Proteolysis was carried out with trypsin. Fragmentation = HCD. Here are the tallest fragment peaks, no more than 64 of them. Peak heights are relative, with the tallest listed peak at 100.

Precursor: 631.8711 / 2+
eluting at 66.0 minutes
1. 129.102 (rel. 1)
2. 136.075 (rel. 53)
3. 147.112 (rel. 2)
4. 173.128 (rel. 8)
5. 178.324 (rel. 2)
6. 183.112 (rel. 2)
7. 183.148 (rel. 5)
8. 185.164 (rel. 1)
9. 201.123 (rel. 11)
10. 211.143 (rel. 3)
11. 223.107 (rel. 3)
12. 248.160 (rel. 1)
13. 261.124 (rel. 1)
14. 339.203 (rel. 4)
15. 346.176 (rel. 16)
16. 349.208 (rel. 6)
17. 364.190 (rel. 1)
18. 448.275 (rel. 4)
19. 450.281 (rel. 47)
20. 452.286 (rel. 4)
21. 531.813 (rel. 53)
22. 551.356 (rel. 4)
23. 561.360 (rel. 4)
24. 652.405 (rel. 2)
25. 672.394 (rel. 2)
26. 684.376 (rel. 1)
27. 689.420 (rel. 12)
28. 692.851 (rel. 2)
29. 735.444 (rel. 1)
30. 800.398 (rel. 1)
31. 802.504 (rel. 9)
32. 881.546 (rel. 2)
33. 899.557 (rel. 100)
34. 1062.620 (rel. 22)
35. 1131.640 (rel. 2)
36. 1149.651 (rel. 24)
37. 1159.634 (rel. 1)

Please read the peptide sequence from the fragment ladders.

The precursor's neutral mass is 1261.728 Da, given m/z 631.8711 and charge 2+.

Series: y; read from: C-terminus; start: water plus a proton (19.018):
y1 147.112: +128.094 = K
y2 248.160: +101.048 = T
y3 349.208: +101.048 = T
y4 448.275: +99.067 = V
y5 561.360: +113.085 = L/I
y6 689.420: +128.060 = Q
y7 802.504: +113.084 = L/I
y8 899.557: +97.053 = P
y9 1062.620: +163.063 = Y
y10 1149.651: +87.031 = S
MH+ minus the last y ion: 113.08 = L/I

Reading from the N-terminal end, the b series starts at a proton (1.007):
b2 201.123: +200.116 = a gap, perhaps L/I + S, or T + V
b3 364.190: +163.067 = Y

Peptide matched to the spectrum: ISYPIQLVTTK, computed mass 1261.728 Da. The ladders do not distinguish L from I.

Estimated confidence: very high, 99%
Assignments:
y(1)-H2O 129.102
immonium Y 136.075
y(1) 147.112
a(2) 173.128
b(2)-H2O 183.112
internal PI-CO 183.148
b(2) 201.123
internal PI 211.143
y(2) 248.160
internal YP 261.124
internal PIQ 339.203
b(3)-H2O 346.176
y(3) 349.208
b(3) 364.190
y(4) 448.275
y(8) 2+ 450.281
internal PIQL 452.286
y(9) 2+ 531.813
internal PIQLV 551.356
y(5) 561.360
internal PIQLVT 652.405
y(6)-NH3 672.394
b(6)-H2O 684.376
y(6) 689.420
y(7) 802.504
y(8)-H2O 881.546
y(8) 899.557
y(9) 1062.620
y(10)-H2O 1131.640
y(10) 1149.651